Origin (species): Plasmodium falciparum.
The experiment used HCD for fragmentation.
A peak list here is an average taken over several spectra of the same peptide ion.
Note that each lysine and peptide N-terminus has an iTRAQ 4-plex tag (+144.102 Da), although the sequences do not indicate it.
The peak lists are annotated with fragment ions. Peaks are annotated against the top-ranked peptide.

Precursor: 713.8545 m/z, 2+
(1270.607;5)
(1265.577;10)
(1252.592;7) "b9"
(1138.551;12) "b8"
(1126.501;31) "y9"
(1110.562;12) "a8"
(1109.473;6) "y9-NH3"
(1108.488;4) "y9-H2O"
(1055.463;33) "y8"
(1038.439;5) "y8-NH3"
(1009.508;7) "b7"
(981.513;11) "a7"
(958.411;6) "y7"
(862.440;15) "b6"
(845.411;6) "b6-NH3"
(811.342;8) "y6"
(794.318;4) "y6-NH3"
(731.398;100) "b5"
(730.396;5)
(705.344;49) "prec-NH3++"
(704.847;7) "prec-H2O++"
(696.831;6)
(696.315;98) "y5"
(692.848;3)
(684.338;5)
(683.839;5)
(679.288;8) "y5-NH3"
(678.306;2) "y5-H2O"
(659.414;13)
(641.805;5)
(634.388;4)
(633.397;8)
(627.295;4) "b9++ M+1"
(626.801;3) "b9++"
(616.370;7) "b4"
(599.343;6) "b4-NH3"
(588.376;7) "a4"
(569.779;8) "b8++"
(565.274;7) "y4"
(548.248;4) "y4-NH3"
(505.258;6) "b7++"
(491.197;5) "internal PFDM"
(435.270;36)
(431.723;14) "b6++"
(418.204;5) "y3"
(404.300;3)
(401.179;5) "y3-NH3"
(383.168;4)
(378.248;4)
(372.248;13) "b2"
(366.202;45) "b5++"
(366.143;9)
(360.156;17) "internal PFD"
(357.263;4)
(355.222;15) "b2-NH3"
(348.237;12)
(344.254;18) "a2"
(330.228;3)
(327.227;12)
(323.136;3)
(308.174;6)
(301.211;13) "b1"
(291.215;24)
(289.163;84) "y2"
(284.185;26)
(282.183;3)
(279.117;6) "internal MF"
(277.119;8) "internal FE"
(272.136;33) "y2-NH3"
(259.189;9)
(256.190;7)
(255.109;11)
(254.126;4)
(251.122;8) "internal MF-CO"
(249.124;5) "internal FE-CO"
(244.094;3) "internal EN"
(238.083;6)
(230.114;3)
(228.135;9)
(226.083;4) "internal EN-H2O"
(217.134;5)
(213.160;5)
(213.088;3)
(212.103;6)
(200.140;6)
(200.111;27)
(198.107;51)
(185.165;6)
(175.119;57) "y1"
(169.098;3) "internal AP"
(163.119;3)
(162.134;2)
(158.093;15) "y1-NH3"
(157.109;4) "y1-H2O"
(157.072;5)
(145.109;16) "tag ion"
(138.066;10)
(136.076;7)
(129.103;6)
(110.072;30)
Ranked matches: {"RAPFDMFENR": "firm, 99%"}
Formula: C60[13C]3H95N18[15N]O17S
Monoisotopic mass: 1425.6945 Da
Bonds covered: 9 of 9